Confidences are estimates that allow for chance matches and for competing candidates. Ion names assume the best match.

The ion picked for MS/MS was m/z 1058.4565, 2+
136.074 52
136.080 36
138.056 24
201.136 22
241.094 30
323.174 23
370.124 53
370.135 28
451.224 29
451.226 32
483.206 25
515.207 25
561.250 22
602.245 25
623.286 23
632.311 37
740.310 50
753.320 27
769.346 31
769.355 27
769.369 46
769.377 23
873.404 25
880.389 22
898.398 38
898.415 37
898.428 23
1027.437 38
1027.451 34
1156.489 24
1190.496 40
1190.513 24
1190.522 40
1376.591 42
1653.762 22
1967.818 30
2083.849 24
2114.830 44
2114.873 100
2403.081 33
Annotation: y5 at 632.31, y6 at 769.36, y7 at 898.40, y8 at 1027.44, y9 at 1190.51, y10 at 1376.59, y11^2 at 753.32, b3 at 370.12, b4 at 483.21, b6 at 740.31, y7-18 at 880.39, imm. Y at 136.07
Interpretation: (-17.03)-QEEIQEWYEEHAREQE (99%)
Modified residues: cyclisation to pyroglutamate on the N-terminus
Elemental formula: C91H126N24O35
Calculated mass: 2114.8817 Da
Error: +7.9 ppm
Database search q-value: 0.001
Source protein: Two pore channel protein 1 (TPCN1, Q9ULQ1)
Protein positions: 774-789
Protein's organism: Homo sapiens
Residues whose order the peaks leave open: Q1-E3, A12-E16

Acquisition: Material from Homo sapiens was analysed. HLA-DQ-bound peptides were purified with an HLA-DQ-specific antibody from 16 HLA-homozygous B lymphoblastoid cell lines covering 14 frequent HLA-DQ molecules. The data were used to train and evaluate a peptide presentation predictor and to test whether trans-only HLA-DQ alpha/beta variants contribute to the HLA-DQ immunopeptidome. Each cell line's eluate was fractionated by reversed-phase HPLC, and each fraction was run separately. Conditions of this sample: run type: fraction series; strain: IHW09061; material: HLA-homozygous B lymphoblastoid cells; medium: RPMI with 15% fetal bovine serum and sodium pyruvate; extract: HLA-DQ-bound peptides (SPVL3 antibody affinity eluate); fraction: RP-HPLC fraction 23. The peptides went into the measurement without being digested by a protease. The data come from TripleTOF 5600.